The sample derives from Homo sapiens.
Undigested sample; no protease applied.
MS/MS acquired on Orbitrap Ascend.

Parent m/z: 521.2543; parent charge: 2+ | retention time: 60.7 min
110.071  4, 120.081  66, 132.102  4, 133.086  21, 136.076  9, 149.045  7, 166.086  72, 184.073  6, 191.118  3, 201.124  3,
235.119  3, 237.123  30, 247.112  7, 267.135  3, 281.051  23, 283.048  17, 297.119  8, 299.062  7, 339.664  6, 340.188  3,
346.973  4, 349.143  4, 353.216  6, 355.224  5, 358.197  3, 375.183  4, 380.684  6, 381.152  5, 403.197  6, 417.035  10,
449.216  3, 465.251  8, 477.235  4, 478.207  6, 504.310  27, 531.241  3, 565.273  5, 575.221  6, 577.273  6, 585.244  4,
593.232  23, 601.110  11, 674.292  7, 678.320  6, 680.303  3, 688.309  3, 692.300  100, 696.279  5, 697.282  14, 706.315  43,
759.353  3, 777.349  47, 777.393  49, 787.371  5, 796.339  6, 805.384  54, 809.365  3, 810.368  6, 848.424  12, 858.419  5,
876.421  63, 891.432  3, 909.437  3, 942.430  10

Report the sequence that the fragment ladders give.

Precursor neutral mass is 1040.494 Da (m/z 521.2543, charge state 2+).

In the y series, reading runs from the C-terminus and begins at water plus a proton (19.018):
y1 166.086: +147.068 = F
y2 237.123: +71.037 = A
y 942.430: +705.307 = residues not identified by this step
Whole peptide (MH+) minus the last y ion: 99.07 = V

The b series is read from the N-terminus and starts from a proton (1.007):
b 449.216: +448.209 = residues not identified by this step
b 577.273: +128.057 = Q
b 692.300: +115.027 = D
b 805.384: +113.084 = L/I
b 876.421: +71.037 = A
The gap from the last b ion to the whole peptide (MH+, less water) is 147.07, which corresponds to F

b 449.216 plus y 942.430 differs from the neutral mass plus two protons by 349.14 = maybe W + Y; order not shown

Sequence with mass gaps: V[349.14 Da]QDLAF. L stands for leucine or isoleucine, which have the same mass.

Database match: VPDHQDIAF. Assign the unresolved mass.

Gap 349.14 -> PDH (349.139)
Calculated mass 1040.493 Da; observed 1040.494 Da.

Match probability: 99%
Interpreted peaks:
| m/z | ion |
|---|---|
| 110.071 | immonium H |
| 120.081 | immonium F |
| 166.086 | y1 |
| 237.123 | y2 |
| 381.152 | internal DHQ |
| 403.197 | b7++ |
| 449.216 | b4 |
| 478.207 | internal PDHQ |
| 577.273 | b5 |
| 593.232 | internal PDHQD |
| 674.292 | b6-H2O |
| 692.300 | b6 |
| 706.315 | internal PDHQDI |
| 777.393 | a7 |
| 787.371 | b7-H2O |
| 805.384 | b7 |
| 848.424 | a8 |
| 858.419 | b8-H2O |
| 876.421 | b8 |
| 942.430 | y8 |